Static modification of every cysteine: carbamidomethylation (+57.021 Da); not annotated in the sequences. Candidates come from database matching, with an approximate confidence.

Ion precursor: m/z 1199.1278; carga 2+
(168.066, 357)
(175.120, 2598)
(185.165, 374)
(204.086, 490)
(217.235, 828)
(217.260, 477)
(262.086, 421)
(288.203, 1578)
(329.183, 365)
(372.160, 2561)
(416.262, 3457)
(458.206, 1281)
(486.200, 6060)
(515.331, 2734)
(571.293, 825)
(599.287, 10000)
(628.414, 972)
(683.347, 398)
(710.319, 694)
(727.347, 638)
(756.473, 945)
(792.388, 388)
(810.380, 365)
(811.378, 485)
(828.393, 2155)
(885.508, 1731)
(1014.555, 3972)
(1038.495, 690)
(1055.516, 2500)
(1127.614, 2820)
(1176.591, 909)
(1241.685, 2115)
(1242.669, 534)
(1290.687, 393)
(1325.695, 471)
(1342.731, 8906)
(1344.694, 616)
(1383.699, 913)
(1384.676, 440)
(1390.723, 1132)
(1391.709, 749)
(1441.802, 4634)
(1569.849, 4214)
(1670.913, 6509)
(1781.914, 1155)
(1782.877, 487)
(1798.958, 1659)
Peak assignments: [(175.120, "y1"), (262.086, "M[Oxidation]N internal"), (288.203, "y2"), (329.183, "TQV internal"), (372.160, "b3"), (416.262, "y3"), (458.206, "a4"), (486.200, "b4"), (515.331, "y4"), (571.293, "a5"), (599.287, "b5"), (628.414, "y5"), (710.319, "b6-NH3"), (727.347, "b6"), (756.473, "y6"), (810.380, "b7-H2O"), (811.378, "b7-NH3"), (828.393, "b7"), (885.508, "y7"), (1014.555, "y8"), (1038.495, "b9-NH3"), (1055.516, "b9"), (1241.685, "y10"), (1325.695, "y11-NH3"), (1342.731, "y11"), (1383.699, "b12"), (1441.802, "y12"), (1569.849, "y13"), (1670.913, "y14"), (1798.958, "y15")]
Assignment: [Gln->pyro-Glu]-QLM[Oxidation]NLQTQVTNLEEQIVQLR
Estimated probability: 99%
Also possible: -
Modified residues: cyclisation to pyroglutamate on the N-terminus and oxidation on M3
Monoisotopic mass: 2396.2370 Da
Error: +1.7 ppm
Intensity explained: 86%
From protein: Keratin 15 (krt15, B0UYS0)
Location: 361-380

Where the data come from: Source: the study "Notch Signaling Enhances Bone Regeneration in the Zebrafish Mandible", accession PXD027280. Sample from Danio rerio. Experimental condition: material: regenerating mandible tissue. Digestion enzyme: trypsin. The measurements were made on Q Exactive HF. The peak lists were processed by MaxQuant, which moves fragments of known charge to their 1+ m/z.